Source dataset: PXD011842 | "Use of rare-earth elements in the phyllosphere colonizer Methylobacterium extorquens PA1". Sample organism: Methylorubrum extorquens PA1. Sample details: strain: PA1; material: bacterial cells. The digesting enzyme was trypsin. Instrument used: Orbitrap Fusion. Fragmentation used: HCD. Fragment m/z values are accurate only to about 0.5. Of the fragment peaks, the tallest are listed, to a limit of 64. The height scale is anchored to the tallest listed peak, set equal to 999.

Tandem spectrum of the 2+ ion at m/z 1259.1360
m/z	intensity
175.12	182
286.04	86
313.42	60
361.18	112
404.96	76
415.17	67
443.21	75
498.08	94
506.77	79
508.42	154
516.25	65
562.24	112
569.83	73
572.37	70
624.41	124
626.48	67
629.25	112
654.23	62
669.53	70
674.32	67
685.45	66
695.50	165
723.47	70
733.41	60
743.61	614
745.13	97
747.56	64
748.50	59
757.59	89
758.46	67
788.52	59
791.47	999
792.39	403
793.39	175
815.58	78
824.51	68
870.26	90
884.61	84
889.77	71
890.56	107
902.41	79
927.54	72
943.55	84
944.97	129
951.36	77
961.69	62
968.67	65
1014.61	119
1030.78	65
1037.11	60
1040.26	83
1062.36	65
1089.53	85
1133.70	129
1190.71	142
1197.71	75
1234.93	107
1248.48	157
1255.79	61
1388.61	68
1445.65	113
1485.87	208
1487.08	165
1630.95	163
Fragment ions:
175.12: y1 +R
361.18: y3 +AD
508.42: y4 +F
791.47: y7 +PAD
890.56: y8 +V
961.69: y9 +A
1133.70: y11 +AT
1485.87: y15
743.61: y15++
815.58: y17++ +GS
443.21: b4
943.55: y9-H2O
757.59: b8-H2O
1014.61: b11-H2O
747.56: a8
792.39: y7 isotope
Candidates:
* LTLDGFGALGSPPASATAVPADFADR (0.90)
Modified residues: none
Calculated monoisotopic mass: 2516.2547 Da
Intensity explained: 45%
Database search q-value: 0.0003
Protein: DUF4159 domain-containing protein (KEC54_08460, A0AAX3WLJ7)
Position in protein: 552-577
Taxon: Methylorubrum extorquens
Measured neutral mass: 2516.257 Da
Residues whose order the peaks leave open: L1-D4, G5-L9, G10-S11, P12-S15, A16-T17, P20-D22, A24-D25